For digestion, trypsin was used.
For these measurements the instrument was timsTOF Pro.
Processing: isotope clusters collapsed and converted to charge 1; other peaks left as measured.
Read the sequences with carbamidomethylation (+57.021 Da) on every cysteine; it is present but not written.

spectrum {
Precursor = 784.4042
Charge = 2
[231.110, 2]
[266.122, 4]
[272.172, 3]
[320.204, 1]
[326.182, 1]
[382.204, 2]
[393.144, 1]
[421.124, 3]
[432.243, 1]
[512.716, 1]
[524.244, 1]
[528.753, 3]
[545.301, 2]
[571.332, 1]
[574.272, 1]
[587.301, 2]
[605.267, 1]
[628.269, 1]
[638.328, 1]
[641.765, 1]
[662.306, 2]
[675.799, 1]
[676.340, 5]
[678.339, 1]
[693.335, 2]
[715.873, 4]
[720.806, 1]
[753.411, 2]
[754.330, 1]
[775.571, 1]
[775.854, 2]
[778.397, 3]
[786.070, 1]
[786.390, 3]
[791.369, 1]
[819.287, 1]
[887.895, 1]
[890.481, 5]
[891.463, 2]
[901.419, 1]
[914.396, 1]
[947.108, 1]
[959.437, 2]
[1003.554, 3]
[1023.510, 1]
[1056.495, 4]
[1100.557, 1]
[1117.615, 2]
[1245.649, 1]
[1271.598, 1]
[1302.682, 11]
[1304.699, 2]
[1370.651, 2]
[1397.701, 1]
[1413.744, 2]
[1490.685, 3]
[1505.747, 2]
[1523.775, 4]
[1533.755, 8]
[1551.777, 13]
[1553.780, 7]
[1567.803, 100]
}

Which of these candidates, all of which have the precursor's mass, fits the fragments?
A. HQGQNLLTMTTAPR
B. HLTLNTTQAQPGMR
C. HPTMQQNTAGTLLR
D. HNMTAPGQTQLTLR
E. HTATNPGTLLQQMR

A, peptide HQGQNLLTMTTAPR. Matched fragment ions of the b and y series: 12 for A, 1 for B, 1 for C, 1 for D and 1 for E.

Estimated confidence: 0.99
Fragment ions: 266.122 b2; 272.172 y2; 326.182 y3-17; 545.301 y5; 676.340 y6; 678.339 b6; 715.873 y13(2+); 890.481 y8; 1003.554 y9; 1023.510 b9; 1100.557 y10-17; 1117.615 y10; 1245.649 y11; 1302.682 y12; 1567.803 parent